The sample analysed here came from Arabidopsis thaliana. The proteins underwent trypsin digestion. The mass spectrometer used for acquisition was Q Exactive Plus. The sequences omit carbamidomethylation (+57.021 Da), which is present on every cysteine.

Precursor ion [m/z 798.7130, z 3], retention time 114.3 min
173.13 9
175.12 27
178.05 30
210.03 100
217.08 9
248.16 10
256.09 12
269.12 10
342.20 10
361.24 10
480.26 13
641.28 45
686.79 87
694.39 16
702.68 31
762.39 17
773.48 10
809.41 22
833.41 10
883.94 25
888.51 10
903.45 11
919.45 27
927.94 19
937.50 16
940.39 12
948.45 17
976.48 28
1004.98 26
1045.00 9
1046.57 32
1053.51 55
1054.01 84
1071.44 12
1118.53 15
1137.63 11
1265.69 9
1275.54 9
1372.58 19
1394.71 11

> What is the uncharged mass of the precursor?
By the relation M = (m/z − 1.00728) × 3, M is 2393.117 Da.

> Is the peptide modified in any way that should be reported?
No modification to report.

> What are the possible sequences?
SSNPGNANEEEQSLKDTLAAYR
P(correct): 0.99
Lower-ranked matches: none found

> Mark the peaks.
y19(2+) 13C 1054.01
y19(2+) 1053.51
y19(3+) 702.68
y17(2+) 976.48
y16(2+) 919.45
y1 175.12
y18(2+) 1004.98
y15(2+) 883.94
y7 809.41
y13(2+) 762.39
y6 694.39
y8 937.50
y4 480.26
y10 1137.63
y12 1394.71
internal NPG 269.12
y19-17(2+) 1045.00
y11 1265.69